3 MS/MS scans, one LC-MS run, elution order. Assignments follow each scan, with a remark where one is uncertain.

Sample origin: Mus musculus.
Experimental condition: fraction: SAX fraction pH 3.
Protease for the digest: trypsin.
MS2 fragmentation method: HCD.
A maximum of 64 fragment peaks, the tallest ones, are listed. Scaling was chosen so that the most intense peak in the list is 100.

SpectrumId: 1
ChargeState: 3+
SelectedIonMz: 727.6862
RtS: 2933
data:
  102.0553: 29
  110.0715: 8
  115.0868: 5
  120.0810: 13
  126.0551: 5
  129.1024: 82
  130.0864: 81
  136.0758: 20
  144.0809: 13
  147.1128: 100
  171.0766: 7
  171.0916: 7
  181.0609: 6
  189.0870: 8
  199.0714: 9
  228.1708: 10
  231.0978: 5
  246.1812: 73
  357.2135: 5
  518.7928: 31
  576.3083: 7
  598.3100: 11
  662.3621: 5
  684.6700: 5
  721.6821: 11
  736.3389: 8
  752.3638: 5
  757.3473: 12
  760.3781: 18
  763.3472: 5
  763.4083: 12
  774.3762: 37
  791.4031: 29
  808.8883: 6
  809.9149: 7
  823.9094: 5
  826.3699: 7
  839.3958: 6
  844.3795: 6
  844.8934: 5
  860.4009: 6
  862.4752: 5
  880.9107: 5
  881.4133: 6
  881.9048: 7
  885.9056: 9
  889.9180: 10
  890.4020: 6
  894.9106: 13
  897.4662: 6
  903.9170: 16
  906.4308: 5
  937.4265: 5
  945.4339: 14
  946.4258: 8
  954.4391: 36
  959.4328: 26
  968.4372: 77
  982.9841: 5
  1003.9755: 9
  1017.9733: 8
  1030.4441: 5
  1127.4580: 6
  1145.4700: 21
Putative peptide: ESGN(+0.98)GRELGEDGLRAYTEVK
Match probability: 40%
Alternative assignments: anything else, probability 60%
Peak annotations: 102.0553 [a(1)] | 129.1024 [y(1)-18] | 130.0864 [y(1)-17] | 136.0758 [immonium Y] | 147.1128 [y(1)] | 189.0870 [a(2)] | 199.0714 [b(2)-18] | 228.1708 [y(2)-18] | 231.0978 [internal TE] | 246.1812 [y(2)] | 357.2135 [y(3)-18] | 518.7928 [y(9)(2+)] | 576.3083 [y(10)(2+)] | 684.6700 [y(19)(3+)] | 721.6821 [precursor-18(3+)] | 736.3389 [b(14)(2+)] | 763.3472 [b(15)-17(2+)] | 826.3699 [b(8)-18] | 844.3795 [b(8)] | 894.9106 [b(17)-18(2+)] | 903.9170 [b(17)(2+)] | 959.4328 [b(18)-18(2+)] | 968.4372 [b(18)(2+)] | 982.9841 [y(18)(2+)] | 1017.9733 [b(19)(2+)] | 1030.4441 [b(10)] | 1127.4580 [b(11)-18] | 1145.4700 [b(11)]

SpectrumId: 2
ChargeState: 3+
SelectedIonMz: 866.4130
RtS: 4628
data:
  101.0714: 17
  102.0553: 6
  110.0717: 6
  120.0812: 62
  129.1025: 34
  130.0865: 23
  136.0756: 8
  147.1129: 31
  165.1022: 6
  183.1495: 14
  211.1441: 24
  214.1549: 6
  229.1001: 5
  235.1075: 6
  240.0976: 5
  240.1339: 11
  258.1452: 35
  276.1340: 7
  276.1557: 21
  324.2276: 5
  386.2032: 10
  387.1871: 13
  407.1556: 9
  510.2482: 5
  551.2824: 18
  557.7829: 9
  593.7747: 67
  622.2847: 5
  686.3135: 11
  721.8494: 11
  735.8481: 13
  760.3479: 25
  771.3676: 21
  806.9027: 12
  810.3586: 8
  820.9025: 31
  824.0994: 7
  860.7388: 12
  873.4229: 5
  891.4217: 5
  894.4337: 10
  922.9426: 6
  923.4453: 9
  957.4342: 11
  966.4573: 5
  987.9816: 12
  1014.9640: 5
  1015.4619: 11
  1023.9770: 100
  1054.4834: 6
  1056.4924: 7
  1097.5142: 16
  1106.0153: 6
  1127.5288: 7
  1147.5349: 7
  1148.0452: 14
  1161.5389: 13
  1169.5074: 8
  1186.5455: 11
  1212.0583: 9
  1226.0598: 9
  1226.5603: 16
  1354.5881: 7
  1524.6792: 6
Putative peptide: C(+39.99)LPRQNRYDGQVAVFGSDFQEK
Match probability: 70%
Alternative assignments: anything else, probability 30%
Peak annotations: 101.0714 [immonium Q] | 102.0553 [immonium E] | 120.0812 [immonium F] | 129.1025 [y(1)-18] | 130.0865 [y(1)-17] | 136.0756 [immonium Y] | 147.1129 [y(1)] | 183.1495 [internal LP-28] | 211.1441 [internal LP] | 229.1001 [a(2)] | 258.1452 [y(2)-18] | 276.1340 [internal FQ] | 276.1557 [y(2)] | 386.2032 [y(3)-18] | 387.1871 [y(3)-17] | 407.1556 [internal FGSD] | 510.2482 [b(4)] | 551.2824 [y(4)] | 593.7747 [b(9)(2+)] | 622.2847 [b(10)(2+)] | 686.3135 [b(11)(2+)] | 735.8481 [b(12)(2+)] | 771.3676 [b(13)(2+)] | 810.3586 [y(7)] | 820.9025 [b(14)(2+)] | 860.7388 [precursor-17(3+)] | 891.4217 [b(7)-17] | 894.4337 [b(15)(2+)] | 922.9426 [b(16)(2+)] | 923.4453 [y(16)(2+)] | 957.4342 [y(8)] | 966.4573 [b(17)(2+)] | 1014.9640 [b(18)-18(2+)] | 1015.4619 [b(18)-17(2+)] | 1023.9770 [b(18)(2+)] | 1054.4834 [b(8)-17] | 1056.4924 [y(9)] | 1097.5142 [b(19)(2+)] | 1127.5288 [y(10)] | 1161.5389 [b(20)(2+)] | 1169.5074 [b(9)-17] | 1186.5455 [b(9)] | 1226.0598 [b(21)(2+)] | 1226.5603 [b(21)(2+) M+1] | 1354.5881 [b(11)-17]

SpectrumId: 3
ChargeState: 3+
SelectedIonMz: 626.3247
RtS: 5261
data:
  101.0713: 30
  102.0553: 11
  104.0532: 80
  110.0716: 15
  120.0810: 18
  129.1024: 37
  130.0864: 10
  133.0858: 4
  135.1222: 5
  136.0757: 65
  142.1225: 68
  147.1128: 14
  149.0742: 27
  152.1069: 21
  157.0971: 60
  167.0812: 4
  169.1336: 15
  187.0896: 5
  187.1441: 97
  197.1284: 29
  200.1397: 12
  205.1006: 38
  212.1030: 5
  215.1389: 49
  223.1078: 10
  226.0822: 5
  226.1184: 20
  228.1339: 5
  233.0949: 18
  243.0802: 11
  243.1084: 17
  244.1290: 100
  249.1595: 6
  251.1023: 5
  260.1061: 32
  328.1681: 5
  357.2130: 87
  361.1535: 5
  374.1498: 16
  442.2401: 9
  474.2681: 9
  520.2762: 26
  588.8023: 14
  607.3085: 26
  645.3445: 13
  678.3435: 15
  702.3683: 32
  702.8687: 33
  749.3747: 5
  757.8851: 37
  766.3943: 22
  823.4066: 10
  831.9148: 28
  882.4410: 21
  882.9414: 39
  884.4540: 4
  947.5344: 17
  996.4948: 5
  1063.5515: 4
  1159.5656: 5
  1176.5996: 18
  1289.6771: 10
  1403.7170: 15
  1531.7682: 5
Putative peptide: ITMQNLNDRLASYLD(-18.01)K
Match probability: 65%
Alternative assignments: LTMQNLNDRLASYLD(-18.01)K, probability 20%
Mass alone cannot separate the I and L versions.
Peak annotations (first sequence): 101.0713 [immonium Q] | 104.0532 [immonium M] | 129.1024 [y(1)-18] | 130.0864 [y(1)-17] | 136.0757 [immonium Y] | 147.1128 [y(1)] | 187.1441 [a(2)] | 197.1284 [b(2)-18] | 200.1397 [internal NL-28] | 205.1006 [internal TM-28] | 215.1389 [b(2)] | 223.1078 [internal SY-28] | 226.1184 [y(2)-18] | 228.1339 [internal NL] | 233.0949 [internal TM] | 243.1084 [internal QN] | 244.1290 [y(2)] | 251.1023 [internal SY] | 260.1061 [internal MQ] | 328.1681 [b(3)-18] | 357.2130 [y(3)] | 361.1535 [internal TMQ] | 374.1498 [internal MQN] | 474.2681 [y(8)(2+)] | 520.2762 [y(4)] | 588.8023 [y(10)(2+)] | 607.3085 [y(5)] | 645.3445 [y(11)(2+)] | 678.3435 [y(6)] | 702.3683 [y(12)(2+)] | 702.8687 [y(12)(2+) M+1] | 757.8851 [y(13)-17(2+)] | 766.3943 [y(13)(2+)] | 823.4066 [y(14)-17(2+)] | 831.9148 [y(14)(2+)] | 882.4410 [y(15)(2+)] | 882.9414 [y(15)(2+) M+1] | 947.5344 [y(8)] | 1159.5656 [y(10)-17] | 1176.5996 [y(10)] | 1289.6771 [y(11)] | 1403.7170 [y(12)]